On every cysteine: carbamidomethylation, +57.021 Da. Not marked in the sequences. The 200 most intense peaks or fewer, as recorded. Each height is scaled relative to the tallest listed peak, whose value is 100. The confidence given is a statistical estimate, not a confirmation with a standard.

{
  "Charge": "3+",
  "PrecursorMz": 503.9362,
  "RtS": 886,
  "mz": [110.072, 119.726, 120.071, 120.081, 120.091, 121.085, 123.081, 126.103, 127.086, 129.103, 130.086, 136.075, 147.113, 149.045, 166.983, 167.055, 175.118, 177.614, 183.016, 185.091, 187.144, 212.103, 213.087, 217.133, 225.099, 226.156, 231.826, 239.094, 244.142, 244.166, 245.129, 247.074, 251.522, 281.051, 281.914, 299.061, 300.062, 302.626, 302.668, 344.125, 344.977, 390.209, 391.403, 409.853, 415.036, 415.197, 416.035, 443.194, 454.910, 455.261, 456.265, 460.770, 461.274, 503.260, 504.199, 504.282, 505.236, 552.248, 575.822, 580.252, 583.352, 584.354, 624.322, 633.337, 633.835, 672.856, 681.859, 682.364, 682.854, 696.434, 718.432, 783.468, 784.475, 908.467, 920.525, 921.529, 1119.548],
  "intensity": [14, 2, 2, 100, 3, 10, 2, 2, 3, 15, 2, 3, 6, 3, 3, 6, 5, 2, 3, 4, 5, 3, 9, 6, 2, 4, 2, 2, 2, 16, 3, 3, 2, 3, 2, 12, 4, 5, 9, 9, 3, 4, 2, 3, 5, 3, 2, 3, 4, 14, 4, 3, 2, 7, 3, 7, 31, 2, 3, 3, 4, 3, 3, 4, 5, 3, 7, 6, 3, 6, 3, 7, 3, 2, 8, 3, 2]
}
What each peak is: 110.072 -> imm H; 120.081 -> imm F; 121.085 -> imm F isotope; 129.103 -> y1-H2O; 130.086 -> y1-NH3; 147.113 -> y1; 185.091 -> internal PD-CO; 212.103 -> internal PN; 213.087 -> internal PD; 217.133 -> a2; 225.099 -> internal HS; 226.156 -> y2-H2O; 244.166 -> y2; 245.129 -> b2; 247.074 -> internal DM; 344.125 -> internal PDM; 443.194 -> internal PDMV; 454.910 -> y12³⁺; 455.261 -> y4; 456.265 -> y4 isotope; 460.770 -> y8²⁺; 461.274 -> y8²⁺ isotope; 575.822 -> y10²⁺; 580.252 -> internal PDMVH; 583.352 -> y5; 624.322 -> y11-H2O²⁺; 633.337 -> y11²⁺; 633.835 -> y11²⁺ isotope; 672.856 -> y12-H2O²⁺; 681.859 -> y12²⁺; 682.364 -> y12²⁺ isotope; 696.434 -> y6; 783.468 -> y7; 784.475 -> y7 isotope; 920.525 -> y8; 921.529 -> y8 isotope
Peptide call: FPDMVHSLKPNPK
Chance of being right: 99%
Mods: none | Formula: C69H108N18O18S | Mass error: +3.8 ppm | Backbone bonds with an ion: 10 of 12 | Residues whose order the peaks leave open: M4-V5, P10-N11

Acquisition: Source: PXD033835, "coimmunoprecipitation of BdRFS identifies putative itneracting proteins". The sample comes from Brachypodium distachyon. Proteins were subjected to digestion with trypsin. Setup: Q Exactive HF, HCD.